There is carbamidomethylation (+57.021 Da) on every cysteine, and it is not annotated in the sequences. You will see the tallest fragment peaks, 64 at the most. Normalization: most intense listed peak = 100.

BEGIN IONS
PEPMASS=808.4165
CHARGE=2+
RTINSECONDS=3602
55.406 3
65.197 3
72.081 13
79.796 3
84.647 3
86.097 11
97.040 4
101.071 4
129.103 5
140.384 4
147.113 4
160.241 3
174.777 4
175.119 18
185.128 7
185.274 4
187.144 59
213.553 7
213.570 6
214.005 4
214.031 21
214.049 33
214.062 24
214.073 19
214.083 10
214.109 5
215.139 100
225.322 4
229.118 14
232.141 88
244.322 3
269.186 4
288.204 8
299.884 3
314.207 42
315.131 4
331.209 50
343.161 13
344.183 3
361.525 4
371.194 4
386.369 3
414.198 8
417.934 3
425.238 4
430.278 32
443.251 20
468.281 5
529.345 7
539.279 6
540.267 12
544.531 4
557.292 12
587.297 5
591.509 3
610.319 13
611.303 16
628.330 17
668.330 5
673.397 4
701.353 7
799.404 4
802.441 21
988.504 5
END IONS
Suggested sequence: TIVENAGEEGSVVVGR
Reliability: high, 99%
Precursor error: -1.8 ppm | Explained intensity: 72% | Bond coverage: 12 of 15 | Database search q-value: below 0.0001 | Protein match: Hsp60-like protein (CNAG_03891, J9VJ21) | Protein positions: 480-495 | Order taken from the database: T1-I2, G7-E8, G10-S11
Assignments:
72.081: imm V
86.097: imm L/I
175.119: y1+
187.144: a2+
215.139: b2+
229.118: internal VE
232.141: y2+
314.207: b3+
315.131: internal ENA
331.209: y3+
343.161: internal VEN
414.198: internal VENA
425.238: b4-H2O+
430.278: y4+
443.251: b4+
529.345: y5+
539.279: b5-H2O+
540.267: b5-NH3+
557.292: b5+
587.297: y12++
610.319: b6-H2O+
611.303: b6-NH3+
628.330: b6+
668.330: b7-NH3+
673.397: y7+
701.353: y14++
802.441: y8+
988.504: y10+

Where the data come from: This one is from Cryptococcus neoformans VNI. The study asks how combined iron and copper exposure changes the cytoplasmic proteome of two clinical isolates of Cryptococcus neoformans var. grubii VNI with high and low pathogenicity. Each isolate was grown in minimal medium with or without 50 µM iron plus 500 µM copper, in four biological replicates, and the conditions were compared by label-free quantitative proteomics. Recorded for this sample: strain: clinical isolate 2807 (VNI); material: cytoplasmic protein extract of yeast cells; medium: minimal medium. Enzyme used for proteolysis: trypsin. MS instrument: Q Exactive HF.